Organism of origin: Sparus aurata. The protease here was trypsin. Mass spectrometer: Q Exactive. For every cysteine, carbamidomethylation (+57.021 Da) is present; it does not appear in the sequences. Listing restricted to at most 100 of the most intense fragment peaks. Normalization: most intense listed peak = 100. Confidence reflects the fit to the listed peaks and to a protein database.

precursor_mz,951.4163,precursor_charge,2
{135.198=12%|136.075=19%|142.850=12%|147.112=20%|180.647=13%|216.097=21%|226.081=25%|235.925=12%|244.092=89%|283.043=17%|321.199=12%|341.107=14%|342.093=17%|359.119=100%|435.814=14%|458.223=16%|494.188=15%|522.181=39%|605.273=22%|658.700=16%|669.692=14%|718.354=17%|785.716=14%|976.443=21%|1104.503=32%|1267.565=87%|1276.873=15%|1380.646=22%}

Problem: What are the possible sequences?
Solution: NEDYIYQEELEEAEK
Posterior probability: 0.99
Alternative assignments: n/a

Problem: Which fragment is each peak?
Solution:
mz,ion
136.08,immonium Y
147.11,y1
216.10,a2
226.08,b2-H2O
244.09,b2
341.11,b3-H2O
342.09,b3-NH3
359.12,b3
458.22,y4-H2O
494.19,a4
522.18,b4
605.27,y5
718.35,y6
976.44,y8
1104.50,y9
1267.57,y10
1380.65,y11